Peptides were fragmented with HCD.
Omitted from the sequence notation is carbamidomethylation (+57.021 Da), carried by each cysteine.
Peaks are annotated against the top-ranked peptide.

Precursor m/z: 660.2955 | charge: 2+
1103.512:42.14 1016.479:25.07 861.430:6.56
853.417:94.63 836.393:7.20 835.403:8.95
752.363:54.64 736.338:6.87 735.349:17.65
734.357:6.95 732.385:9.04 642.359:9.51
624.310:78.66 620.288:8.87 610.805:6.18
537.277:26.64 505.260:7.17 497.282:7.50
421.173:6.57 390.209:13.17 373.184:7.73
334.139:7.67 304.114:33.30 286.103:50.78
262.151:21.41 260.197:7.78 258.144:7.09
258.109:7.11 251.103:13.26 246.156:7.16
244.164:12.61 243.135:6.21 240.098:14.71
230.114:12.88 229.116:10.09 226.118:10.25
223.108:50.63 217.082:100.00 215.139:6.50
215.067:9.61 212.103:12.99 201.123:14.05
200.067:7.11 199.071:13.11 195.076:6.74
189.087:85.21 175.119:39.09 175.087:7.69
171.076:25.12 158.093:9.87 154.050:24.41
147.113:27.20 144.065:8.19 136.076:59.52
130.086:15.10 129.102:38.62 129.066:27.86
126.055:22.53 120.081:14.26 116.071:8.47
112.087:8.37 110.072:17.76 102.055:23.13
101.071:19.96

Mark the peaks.
- y1 +R, 175.12
- y2 +S, 262.15
- y3 +Q, 390.21
- y4 +F, 537.28
- y5 +S, 624.31
- y6 +Q, 752.36
- y7 +T, 853.42
- y8 +Y, 1016.48
- y9 +S, 1103.51
- b2 +SE, 217.08
- b3 +S, 304.11
- y1-NH3, 158.09
- y3-NH3, 373.18
- y6-H2O, 734.36
- y7-H2O, 835.40
- y7-NH3, 836.39
- b2-H2O, 199.07
- b3-H2O, 286.10
- a2, 189.09
- int. TQ-H2O, 212.10
- int. SY-CO, 223.11
- int. TQ, 230.11
- int. SY, 251.10
- Imm-Q, 101.07
- Imm-E, 102.06
- Imm-R-NH3, 112.09
- Imm-F, 120.08
- Imm-Y, 136.08

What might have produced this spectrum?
{"SESYTQSFQSR": "very high, 99%"}

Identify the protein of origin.
Phosphatidylinositol 4-kinase type 2-alpha (PI4K2A, Q9BTU6), residues 462 to 472.

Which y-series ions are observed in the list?
y1, y2, y3, y4, y5, y6, y7, y8 and y9.